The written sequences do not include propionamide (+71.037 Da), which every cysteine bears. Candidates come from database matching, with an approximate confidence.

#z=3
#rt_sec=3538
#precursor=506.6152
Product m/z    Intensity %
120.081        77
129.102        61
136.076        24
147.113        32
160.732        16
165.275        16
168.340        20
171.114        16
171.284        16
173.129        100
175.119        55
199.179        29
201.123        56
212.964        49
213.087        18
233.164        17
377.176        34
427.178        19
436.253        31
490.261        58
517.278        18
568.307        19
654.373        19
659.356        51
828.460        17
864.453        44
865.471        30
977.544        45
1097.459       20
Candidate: ISPDKLNFILSDR
Confidence in the match: 99%
Modified residues: none
Calculated monoisotopic mass: 1516.8249 Da
Precursor error: -0.8 ppm
Bond coverage: 6 of 12
Protein match: Checkpoint protein (HUS1, A0AAA9T0G1)
Protein's organism: Bos taurus
Neutral mass: 1516.824 Da
Order not shown by the fragments: I1-S2, P3-K5, N7-I9, S11-D12
Ion assignments: {"a2": 173.13, "F immonium": 120.08, "y4": 490.26, "b2": 201.12, "y1": 175.12, "y11++": 659.36, "y8": 977.54, "y7": 864.45, "y3": 377.18, "b6": 654.37, "internal PDKLN": 568.31, "internal PD": 213.09}

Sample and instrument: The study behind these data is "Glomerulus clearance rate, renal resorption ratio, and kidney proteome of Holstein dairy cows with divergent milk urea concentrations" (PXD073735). In terms of species, the sample is from Bos taurus. Peptides were generated by digestion with trypsin. Instrument | Q Exactive HF.